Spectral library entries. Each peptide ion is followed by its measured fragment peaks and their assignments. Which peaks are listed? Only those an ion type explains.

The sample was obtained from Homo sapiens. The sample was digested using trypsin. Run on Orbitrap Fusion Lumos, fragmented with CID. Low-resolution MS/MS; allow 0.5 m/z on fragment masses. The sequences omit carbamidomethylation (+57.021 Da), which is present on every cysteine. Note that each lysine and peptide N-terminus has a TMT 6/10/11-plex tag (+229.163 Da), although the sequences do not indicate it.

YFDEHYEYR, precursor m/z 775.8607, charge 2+
338.2 / 365 y2
393.3 / 123 b1
461.6 / 109 b5++
540.4 / 72 b2
543.0 / 68 b6++
655.4 / 999 b3
784.4 / 131 b4
879.4 / 65 y6-NH3
896.5 / 494 y6
921.5 / 110 b5
1011.5 / 53 y7
1158.5 / 68 y8
1213.6 / 223 b7
1376.7 / 60 b8
Assignment confidence: 99%

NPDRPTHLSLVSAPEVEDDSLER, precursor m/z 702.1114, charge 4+
487.5 / 130 b11+++
516.6 / 109 b12+++
540.3 / 127 b13+++
595.1 / 999 y10++
615.7 / 361 b15+++
619.4 / 55 y5
630.6 / 77 y11++
648.7 / 343 b16+++
681.2 / 100 b10++
691.8 / 253 b17+++
730.2 / 181 b11++ or b18+++
734.4 / 159 y6
735.3 / 56 y6 isotope
768.4 / 77 b19+++
774.3 / 113 b12++
797.4 / 78 b20+++
800.8 / 225 b13-H2O++
809.4 / 401 b5 or b13++
863.5 / 189 y7
864.4 / 80 y7 isotope
922.4 / 53 b15++
962.5 / 75 y8
1188.5 / 214 y10
1189.6 / 159 y10 isotope
Assignment confidence: 99%

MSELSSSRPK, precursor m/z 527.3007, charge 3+
237.3 / 77 y2++
358.9 / 71 y4++
361.2 / 74 b1
376.3 / 150 y1
448.3 / 50 b2
473.4 / 999 y2
474.5 / 56 y2 isotope
502.4 / 726 y7++
521.4 / 465 prec-H2O+++
549.4 / 63 a3
554.4 / 382 b8++
577.4 / 428 b3
602.9 / 62 b9++
610.5 / 300 y9++
612.5 / 81 y3-NH3
690.4 / 226 b4
759.5 / 52 b5-H2O
777.4 / 154 b5
864.5 / 71 b6
Assignment confidence: 99%

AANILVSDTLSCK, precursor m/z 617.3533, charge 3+
376.3 / 201 y1
406.3 / 104 b6++
449.8 / 34 b7++
511.3 / 56 y7-H2O++
520.4 / 25 y7++
536.3 / 304 y2
548.9 / 226 b9-H2O++
557.9 / 324 b9++
599.4 / 57 b4
600.4 / 20 b4 isotope
605.5 / 999 b10-H2O++
623.4 / 232 y3
624.3 / 27 y3 isotope
648.9 / 74 b11-H2O++
658.0 / 319 b11++
712.5 / 71 b5
728.9 / 75 b12-H2O++
736.4 / 69 y4
811.6 / 115 b6
837.5 / 21 y5
898.6 / 23 b7
1013.7 / 23 b8
1021.6 / 35 y7-H2O
1039.6 / 20 y7
1096.7 / 22 b9-H2O
Assignment confidence: 99%

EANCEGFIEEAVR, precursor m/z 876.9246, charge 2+
359.2 / 300 b1
474.3 / 270 y4
603.4 / 167 y5
704.5 / 163 b4
833.4 / 400 b5
845.5 / 216 y7-H2O
868.8 / 999 prec-NH3++
920.6 / 328 y8
1037.5 / 271 b7
1150.6 / 155 b8
1279.6 / 406 b9
Assignment confidence: 99%